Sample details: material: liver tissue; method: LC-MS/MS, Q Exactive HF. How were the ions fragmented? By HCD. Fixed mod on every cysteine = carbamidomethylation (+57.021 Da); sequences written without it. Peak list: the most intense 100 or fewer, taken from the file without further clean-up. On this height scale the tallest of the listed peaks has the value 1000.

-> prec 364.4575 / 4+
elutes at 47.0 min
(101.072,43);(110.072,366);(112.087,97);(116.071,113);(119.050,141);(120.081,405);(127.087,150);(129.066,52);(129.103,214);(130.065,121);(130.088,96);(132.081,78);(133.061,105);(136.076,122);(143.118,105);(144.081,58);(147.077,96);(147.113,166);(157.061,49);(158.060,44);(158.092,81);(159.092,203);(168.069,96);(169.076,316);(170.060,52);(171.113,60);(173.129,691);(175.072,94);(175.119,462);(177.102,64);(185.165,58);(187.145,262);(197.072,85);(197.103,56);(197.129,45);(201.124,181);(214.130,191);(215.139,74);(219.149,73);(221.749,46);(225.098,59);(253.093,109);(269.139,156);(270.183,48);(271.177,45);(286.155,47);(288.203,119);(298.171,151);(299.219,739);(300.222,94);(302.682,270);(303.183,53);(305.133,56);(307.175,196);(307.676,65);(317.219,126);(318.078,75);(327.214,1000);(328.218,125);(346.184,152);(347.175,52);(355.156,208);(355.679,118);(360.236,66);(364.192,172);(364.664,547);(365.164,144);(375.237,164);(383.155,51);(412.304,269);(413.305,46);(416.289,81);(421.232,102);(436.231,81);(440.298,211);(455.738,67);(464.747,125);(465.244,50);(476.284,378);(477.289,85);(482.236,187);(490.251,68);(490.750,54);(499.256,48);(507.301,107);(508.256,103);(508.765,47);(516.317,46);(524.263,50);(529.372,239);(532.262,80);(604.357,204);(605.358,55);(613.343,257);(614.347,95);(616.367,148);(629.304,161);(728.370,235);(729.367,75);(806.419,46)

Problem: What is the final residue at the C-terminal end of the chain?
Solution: Arginine, symbol R.

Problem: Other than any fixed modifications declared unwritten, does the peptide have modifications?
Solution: None to report.

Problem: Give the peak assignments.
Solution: y1 = 175.119; y2 = 288.203; y3 = 375.237; y4 = 476.284; y5 = 613.343; y5++ = 307.175; y6 = 728.370; y7++ = 421.232; y8++ = 464.747; b2 = 214.130; b3 = 327.214; b4 = 440.298; y1-NH3 = 158.092; y2-NH3 = 271.177; y5-H2O++ = 298.171; y6-H2O++ = 355.679; y8-H2O++ = 455.738; y9-H2O++ = 499.256; b2-NH3 = 197.103; a3 = 299.219; a4 = 412.304; immonium H = 110.072; immonium R-NH3 = 112.087; a3 iso1 = 300.222; y5++ iso1 = 307.676; b3 iso1 = 328.218; a4 iso1 = 413.305; y4 iso1 = 477.289; y5 iso1 = 614.347; y6 iso1 = 729.367

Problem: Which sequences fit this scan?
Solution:
#1 RGLLSSLDHTSIR (prob. 0.99)

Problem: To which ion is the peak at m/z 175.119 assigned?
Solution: m/z 175.119, ion y1, the last residue (R), charge 1+.